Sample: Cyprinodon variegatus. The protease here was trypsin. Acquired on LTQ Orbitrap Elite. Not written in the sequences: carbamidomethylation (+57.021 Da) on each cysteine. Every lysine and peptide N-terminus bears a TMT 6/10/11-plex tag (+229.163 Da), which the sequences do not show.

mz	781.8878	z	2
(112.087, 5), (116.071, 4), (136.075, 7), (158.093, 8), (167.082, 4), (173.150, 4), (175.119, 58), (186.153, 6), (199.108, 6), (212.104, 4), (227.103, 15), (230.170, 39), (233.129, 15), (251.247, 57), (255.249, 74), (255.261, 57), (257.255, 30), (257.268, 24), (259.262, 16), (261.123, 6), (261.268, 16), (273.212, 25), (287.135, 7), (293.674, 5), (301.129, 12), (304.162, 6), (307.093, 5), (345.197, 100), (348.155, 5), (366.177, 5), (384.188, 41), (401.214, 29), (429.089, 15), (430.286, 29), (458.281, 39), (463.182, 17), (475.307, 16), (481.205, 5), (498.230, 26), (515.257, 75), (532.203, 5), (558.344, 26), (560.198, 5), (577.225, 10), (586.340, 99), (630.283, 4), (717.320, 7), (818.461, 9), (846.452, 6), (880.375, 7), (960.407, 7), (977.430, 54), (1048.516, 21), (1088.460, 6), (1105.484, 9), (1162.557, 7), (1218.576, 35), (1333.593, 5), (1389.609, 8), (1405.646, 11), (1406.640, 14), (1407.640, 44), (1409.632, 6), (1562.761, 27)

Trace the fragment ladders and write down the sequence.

The precursor sits at m/z 781.8878 with charge 2+, so the neutral mass is 1561.761 Da.

y fragments, read from the C-terminus, starting with one water and one proton (19.018):
y1 175.119: +156.101 = R
y2 304.162: +129.043 = E
y3 401.214: +97.052 = P
y4 515.257: +114.043 = N
y5 630.283: +115.026 = D
y6 717.320: +87.037 = S
y7 880.375: +163.055 = Y
y8 977.430: +97.055 = P
y9 1105.484: +128.054 = Q
y10 1218.576: +113.092 = L/I
Spacing between the final y ion and MH+: 344.19 = D with the terminal +229.16

Starting from a proton (1.007), the b series reads from the N-terminus:
b1 345.197: +344.190 = D with the terminal +229.16
b2 458.281: +113.084 = L/I
b3 586.340: +128.059 = Q
b5 846.452: +260.112 = possibly L/I + M(+15.99), or P + Y
b7 1048.516: +202.064 = possibly A + M, or D + S
b8 1162.557: +114.041 = N
Step from the last b ion to MH+ less water: 382.20 = an unread stretch

Match: DLQPYSDNPER, calculated mass 1561.758 Da. Caveat: nothing in these steps tells L from I.

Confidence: 0.99
Matched peaks: y(1) 175.12, y(2) 304.16, y(3) 401.21, y(4) 515.26, y(5) 630.28, y(6) 717.32, y(7) 880.38, y(8) 977.43, y(9) 1105.48, y(10) 1218.58, b(1) 345.20, b(2) 458.28, b(3) 586.34, b(5) 846.45, b(7) 1048.52, b(8) 1162.56, y(1)-NH3 158.09, y(2)-NH3 287.14, y(3)-NH3 384.19, y(4)-NH3 498.23, y(8)-NH3 960.41, y(9)-NH3 1088.46, a(2) 430.29, a(3) 558.34, a(5) 818.46, p 1562.76, int(PE-CO) 199.11, int(NP) 212.10, int(PE) 227.10, int(PY-CO) 233.13, int(PY) 261.12, int(PYS) 348.16, int(PYSD) 463.18, int(PYSDN) 577.23, immonium R-NH3 112.09, immonium Y 136.08, intact tag 230.17